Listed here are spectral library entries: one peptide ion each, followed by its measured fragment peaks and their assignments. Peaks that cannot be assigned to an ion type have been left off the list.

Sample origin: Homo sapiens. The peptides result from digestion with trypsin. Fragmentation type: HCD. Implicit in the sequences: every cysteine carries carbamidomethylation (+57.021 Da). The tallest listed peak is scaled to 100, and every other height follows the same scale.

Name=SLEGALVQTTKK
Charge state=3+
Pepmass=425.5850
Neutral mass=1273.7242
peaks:
129.104(11) y1-H2O; 130.088(3) y1-NH3; 147.114(6) y1; 157.135(1) AL-CO internal; 169.062(3) EG-H2O internal; 173.130(100) a2; 185.130(2) AL internal; 185.166(3) LV-CO internal; 187.073(6) EG internal; 201.125(17) b2;
212.105(4) QT-H2O internal; 213.161(2) LV internal; 215.141(2) LE-CO internal; 228.136(2) VQ internal; 230.116(2) QT internal; 230.152(4) y4-H2O++; 240.100(2) EGA-H2O internal; 242.152(6) GAL internal; 243.136(2) LE internal; 257.199(1) y2-H2O;
258.111(12) EGA internal; 275.210(6) y2; 294.181(1) y5-H2O++; 294.675(1) y5-NH3++; 331.201(2) TTK internal; 341.222(1) LVQ internal; 352.721(4) y6++; 371.196(3) LEGA internal; 376.258(6) y3; 409.264(6) y7++;
430.234(1) a5; 440.217(3) b5-H2O; 444.784(4) y8++; 458.231(2) b5; 473.294(12) y9++; 477.308(14) y4; 528.811(20) y10-H2O++; 537.817(14) y10++; 553.305(2) b6-H2O; 571.317(2) b6;
587.356(8) y5-H2O; 588.342(13) y5-NH3; 605.367(28) y5; 686.429(2) y6-H2O; 704.436(31) y6; 817.522(12) y7; 888.561(2) y8; 945.580(4) y9
END
Chance of being right: 99%

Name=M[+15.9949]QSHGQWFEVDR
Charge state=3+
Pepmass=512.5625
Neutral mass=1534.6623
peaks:
110.071(32) H immonium; 120.081(79) F immonium; 159.092(49) W immonium; 175.119(59) y1; 186.089(6) GQ internal; 212.103(5) b2-CH4SO; 225.099(4) SH internal; 249.123(7) FE-CO internal; 277.120(7) FE internal; 290.147(10) y2;
389.215(65) y3; 500.248(9) y4-H2O; 518.258(100) y4; 665.325(57) y5; 685.271(25) b6; 851.406(30) y6; 871.358(20) b7; 1036.495(7) y8
END
Chance of being right: 99%

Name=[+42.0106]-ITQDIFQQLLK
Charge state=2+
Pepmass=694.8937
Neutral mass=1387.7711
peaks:
101.071(13) Q immonium; 120.081(5) F immonium; 128.107(100) a1; 130.087(10) y1-NH3; 147.113(17) y1; 229.154(23) a2; 230.115(5) TQ internal; 239.139(30) b2-H2O; 257.149(24) b2; 260.199(8) y2;
345.143(8) TQD internal; 373.286(6) y3; 404.197(9) FQQ internal; 500.236(17) b4; 501.342(12) y4; 504.247(7) QDIF internal; 557.824(8) y9-H2O++; 612.379(7) y5-NH3; 629.408(10) y5; 776.467(38) y6;
889.546(23) y7; 1004.577(39) y8; 1132.632(41) y9; 1233.686(41) y10
END
Chance of being right: 99%